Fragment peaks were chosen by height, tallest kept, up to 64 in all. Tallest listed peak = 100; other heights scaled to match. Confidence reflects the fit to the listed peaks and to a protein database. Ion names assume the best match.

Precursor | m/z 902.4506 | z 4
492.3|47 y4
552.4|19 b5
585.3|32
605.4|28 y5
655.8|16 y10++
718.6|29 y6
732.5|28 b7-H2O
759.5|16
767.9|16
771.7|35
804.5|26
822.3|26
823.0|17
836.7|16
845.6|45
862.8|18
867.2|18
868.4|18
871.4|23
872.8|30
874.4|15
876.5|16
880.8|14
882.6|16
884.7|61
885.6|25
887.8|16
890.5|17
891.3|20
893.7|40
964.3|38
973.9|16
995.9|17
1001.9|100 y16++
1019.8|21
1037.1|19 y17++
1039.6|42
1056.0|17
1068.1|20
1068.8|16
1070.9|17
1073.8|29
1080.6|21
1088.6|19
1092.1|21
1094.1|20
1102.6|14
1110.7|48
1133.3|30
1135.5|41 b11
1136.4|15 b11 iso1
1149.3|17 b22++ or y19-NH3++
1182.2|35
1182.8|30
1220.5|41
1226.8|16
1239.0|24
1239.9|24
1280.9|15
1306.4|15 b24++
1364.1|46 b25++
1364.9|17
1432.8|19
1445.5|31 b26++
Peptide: LGFYAPTAGQEASQLASQYALEK(cam)EDYILPGYR (outside chance); or LGFYAPTAGQEASQLASQYALEKED(cam)YILPGYR (outside chance); or LGFYAPTAGQEASQLASQYALEKE(cam)DYILPGYR (outside chance)
Observed mass: 3605.773 Da

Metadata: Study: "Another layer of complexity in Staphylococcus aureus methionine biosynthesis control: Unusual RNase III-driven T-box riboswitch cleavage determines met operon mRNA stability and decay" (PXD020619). Species sampled: Staphylococcus aureus subsp. aureus str. Newman. The sample: strain: Newman; material: cells; medium: chemically defined medium without methionine; treatment: methionine addition after methionine deprivation; dose: 10 mM methionine; time: 60 min after methionine addition; method: Orbitrap Elite, label-free. Digestion protease: trypsin. MS2 fragmentation method: CID. Fragments were measured at unit resolution, so match them within 0.5 m/z.